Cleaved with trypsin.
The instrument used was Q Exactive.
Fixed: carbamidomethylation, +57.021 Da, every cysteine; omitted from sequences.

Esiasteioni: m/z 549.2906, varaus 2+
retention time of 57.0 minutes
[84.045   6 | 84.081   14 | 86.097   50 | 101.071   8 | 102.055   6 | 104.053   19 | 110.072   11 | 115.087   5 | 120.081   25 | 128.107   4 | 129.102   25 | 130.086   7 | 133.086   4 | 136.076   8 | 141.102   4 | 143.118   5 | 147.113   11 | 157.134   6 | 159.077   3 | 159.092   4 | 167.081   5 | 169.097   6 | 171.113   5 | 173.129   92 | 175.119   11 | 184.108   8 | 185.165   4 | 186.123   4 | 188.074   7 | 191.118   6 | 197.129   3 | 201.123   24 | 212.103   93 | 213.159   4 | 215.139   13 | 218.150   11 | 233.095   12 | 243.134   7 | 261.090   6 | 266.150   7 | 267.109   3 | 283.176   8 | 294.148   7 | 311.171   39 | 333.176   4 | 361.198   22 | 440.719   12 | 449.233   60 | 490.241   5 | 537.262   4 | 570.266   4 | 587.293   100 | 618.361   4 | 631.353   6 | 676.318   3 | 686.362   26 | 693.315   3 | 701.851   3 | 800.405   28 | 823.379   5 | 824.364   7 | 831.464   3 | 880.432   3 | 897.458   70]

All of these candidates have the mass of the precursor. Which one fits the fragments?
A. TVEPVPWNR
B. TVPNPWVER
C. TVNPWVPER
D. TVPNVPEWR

D
Ion matches (b and y): 4 for A, 6 for B, 5 for C and 10 for D.

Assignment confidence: 0.99
Peak labels: {"imm E-H2O": 84.045, "imm E": 102.055, "imm W": 159.092, "a2": 173.129, "y1": 175.119, "internal-PN-CO": 184.108, "internal-VP": 197.129, "b2": 201.123, "internal-PN": 212.103, "y4 2+": 294.148, "internal-VPN": 311.171, "y2": 361.198, "y7-NH3 2+": 440.719, "y7 2+": 449.233, "y3": 490.241, "y4-NH3": 570.266, "y4": 587.293, "y5": 686.362, "y6": 800.405, "y7-NH3": 880.432, "y7": 897.458}